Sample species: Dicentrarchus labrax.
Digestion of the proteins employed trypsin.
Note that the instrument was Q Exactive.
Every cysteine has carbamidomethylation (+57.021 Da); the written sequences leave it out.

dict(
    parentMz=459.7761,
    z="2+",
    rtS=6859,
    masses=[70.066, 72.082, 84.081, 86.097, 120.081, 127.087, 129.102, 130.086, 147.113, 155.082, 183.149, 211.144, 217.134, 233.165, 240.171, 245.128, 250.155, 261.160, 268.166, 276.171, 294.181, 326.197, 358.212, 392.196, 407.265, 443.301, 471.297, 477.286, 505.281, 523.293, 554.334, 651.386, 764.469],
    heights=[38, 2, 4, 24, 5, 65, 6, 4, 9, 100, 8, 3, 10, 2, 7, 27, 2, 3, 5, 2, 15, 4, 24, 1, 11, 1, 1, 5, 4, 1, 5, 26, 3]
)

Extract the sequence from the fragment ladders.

Precursor: m/z 459.7761; charge: 2+; neutral mass: 917.538 Da.

In the y series, reading runs from the C-terminus and begins at water plus a proton (19.018):
y1 147.113: +128.095 = K
y2 294.181: +147.068 = F
y3 407.265: +113.084 = L/I
y4 554.334: +147.069 = F
y5 651.386: +97.052 = P
y6 764.469: +113.083 = L/I
Between the last y ion and the whole peptide (MH+): 154.08 = a gap, perhaps G + P

b ladder, starting at 1.007 for a proton, read from the N-terminus:
b2 155.082: +154.075 = a gap, perhaps G + P
b3 268.166: +113.084 = L/I

Putting the steps together: <gap 154.075>LPFLFK. This is not a full sequence. L is written for L/I.

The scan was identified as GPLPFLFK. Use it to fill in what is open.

154.075 Da is GP, whose residues add up to 154.074.
The peptide's calculated mass is 917.537 Da.

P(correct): 99%
Assigned peaks:
m/z 147.113: y1
m/z 294.181: y2
m/z 407.265: y3
m/z 554.334: y4
m/z 651.386: y5
m/z 326.197: y5^2+
m/z 764.469: y6
m/z 155.082: b2
m/z 268.166: b3
m/z 129.102: y1-18
m/z 130.086: y1-17
m/z 276.171: y2-18
m/z 250.155: b3-18
m/z 127.087: a2
m/z 240.171: a3
m/z 183.149: internal PL-28
m/z 211.144: internal PL
m/z 217.134: internal PF-28
m/z 233.165: internal FL-28
m/z 245.128: internal PF
m/z 261.160: internal FL
m/z 358.212: internal LPF
m/z 471.297: internal LPFL
m/z 505.281: internal PFLF
m/z 70.066: P immonium
m/z 84.081: K-17 immonium
m/z 86.097: L/I immonium
m/z 120.081: F immonium